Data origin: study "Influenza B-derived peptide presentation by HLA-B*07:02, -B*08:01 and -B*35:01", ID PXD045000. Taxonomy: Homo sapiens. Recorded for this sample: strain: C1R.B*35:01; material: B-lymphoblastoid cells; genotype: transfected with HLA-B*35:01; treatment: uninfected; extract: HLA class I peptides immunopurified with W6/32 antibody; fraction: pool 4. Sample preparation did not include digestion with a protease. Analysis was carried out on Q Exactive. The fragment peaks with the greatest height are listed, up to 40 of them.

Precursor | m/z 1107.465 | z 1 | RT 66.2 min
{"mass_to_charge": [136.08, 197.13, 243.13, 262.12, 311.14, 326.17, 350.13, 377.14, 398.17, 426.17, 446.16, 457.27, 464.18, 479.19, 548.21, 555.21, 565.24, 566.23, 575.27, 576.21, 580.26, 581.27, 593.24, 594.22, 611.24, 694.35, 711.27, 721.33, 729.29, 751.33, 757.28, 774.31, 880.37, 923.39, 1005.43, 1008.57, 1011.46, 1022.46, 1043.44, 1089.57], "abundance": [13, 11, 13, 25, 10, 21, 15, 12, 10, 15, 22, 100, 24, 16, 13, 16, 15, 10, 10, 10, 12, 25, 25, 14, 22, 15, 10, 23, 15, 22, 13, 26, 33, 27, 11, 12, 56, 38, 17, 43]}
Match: NFDSFYSEV (99%)
Modified residues: none
Chemical formula: C51H66N10O18
Monoisotopic mass: 1106.4557 Da
Backbone bonds with an ion: 5 of 8
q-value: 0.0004
Protein: Triple functional domain protein (TRIO, O75962)
Residues whose order the peaks leave open: N1-F2, S7-V9
Peak identities: 136.08 = immonium Y, 262.12 = b2, 350.13 = internal FDS, 377.14 = b3, 398.17 = internal SFY, 446.16 = b4-18, 464.18 = b4, 593.24 = b5-18, 594.22 = b5-17, 611.24 = b5, 757.28 = b6-17, 774.31 = b6